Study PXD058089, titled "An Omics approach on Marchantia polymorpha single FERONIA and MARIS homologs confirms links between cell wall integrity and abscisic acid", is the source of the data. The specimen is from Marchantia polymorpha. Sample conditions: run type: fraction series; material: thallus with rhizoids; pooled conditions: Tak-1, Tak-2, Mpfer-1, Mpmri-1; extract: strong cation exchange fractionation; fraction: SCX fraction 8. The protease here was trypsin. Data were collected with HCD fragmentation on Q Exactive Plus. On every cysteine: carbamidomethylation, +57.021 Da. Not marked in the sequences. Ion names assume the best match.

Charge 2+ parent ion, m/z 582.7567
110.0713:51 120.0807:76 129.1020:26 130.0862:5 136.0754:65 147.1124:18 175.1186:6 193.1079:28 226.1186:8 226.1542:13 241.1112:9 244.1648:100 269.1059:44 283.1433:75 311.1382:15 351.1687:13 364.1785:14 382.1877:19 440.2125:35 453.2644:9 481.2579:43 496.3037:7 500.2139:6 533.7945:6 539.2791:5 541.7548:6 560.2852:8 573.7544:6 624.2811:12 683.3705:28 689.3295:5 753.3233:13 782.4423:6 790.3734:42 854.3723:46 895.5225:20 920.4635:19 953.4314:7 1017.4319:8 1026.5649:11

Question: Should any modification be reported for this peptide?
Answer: Yes. To be listed: oxidation on M8.

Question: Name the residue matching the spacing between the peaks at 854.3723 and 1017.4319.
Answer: With a residue mass of 163.0633, tyrosine (Y) matches the gap of 163.0596.

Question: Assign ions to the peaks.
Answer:
y1	147.11
y3	351.17
y5	624.28
y6	753.32
y7	854.37
y8	1017.43
b2	311.14
y1-H2O	129.10
y1-NH3	130.09
y5-CH4SO	560.29
y6-CH4SO	689.33
y7-CH4SO	790.37
y8-CH4SO	953.43
y8-H2O 2+	500.21
a2	283.14
precursor-H2O 2+	573.75
imm. F	120.08
imm. Y	136.08

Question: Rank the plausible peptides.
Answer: FYTECLGM[Oxidation]K
Probability correct: 99%

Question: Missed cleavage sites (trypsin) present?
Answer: Count: 0.

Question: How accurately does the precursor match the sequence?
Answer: That is an error of -0.2 ppm, since the calculated m/z is 582.7568.

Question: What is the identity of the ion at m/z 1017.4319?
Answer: The peak at m/z 1017.4319 comes from y8, that is, the last 8 residues (YTECLGMK), charge 1+.